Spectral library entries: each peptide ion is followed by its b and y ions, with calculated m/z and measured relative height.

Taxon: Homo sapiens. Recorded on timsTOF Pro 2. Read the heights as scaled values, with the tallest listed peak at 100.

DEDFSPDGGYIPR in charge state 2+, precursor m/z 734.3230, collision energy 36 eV
245.077, 100% b2
272.172, 60% y2
360.104, 54% b3
385.256, 56% y3
507.172, 13% b4
594.204, 56% b5
605.341, 49% y5
662.362, 76% y6
777.389, 53% y7
863.305, 42% b8
874.442, 94% y8
961.474, 98% y9
1083.390, 15% b10
1108.542, 52% y10
1223.569, 31% y11

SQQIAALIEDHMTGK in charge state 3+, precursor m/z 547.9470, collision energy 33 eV
344.156, 57% b3
409.179, 90% y7++
436.222, 100% y4
465.721, 29% y8++
528.278, 13% b5
573.281, 75% y5
688.308, 73% y6
817.351, 73% y7
825.483, 44% b8
930.435, 80% y8
1043.519, 70% y9
1114.556, 28% y10
1185.593, 28% y11

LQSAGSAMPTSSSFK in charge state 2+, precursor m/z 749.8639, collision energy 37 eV
329.182, 38% b3
457.241, 39% b5
753.378, 100% y7
884.418, 28% y8
1099.509, 47% y11
1257.578, 57% y13

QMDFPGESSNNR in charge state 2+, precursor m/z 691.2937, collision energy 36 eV
260.106, 74% b2
375.133, 80% b3
490.237, 55% y4
522.202, 9% b4
577.269, 96% y5
706.311, 34% y6
763.333, 70% y7
805.319, 39% b7
860.386, 100% y8
1007.454, 50% y9
1122.481, 47% y10
1253.521, 18% y11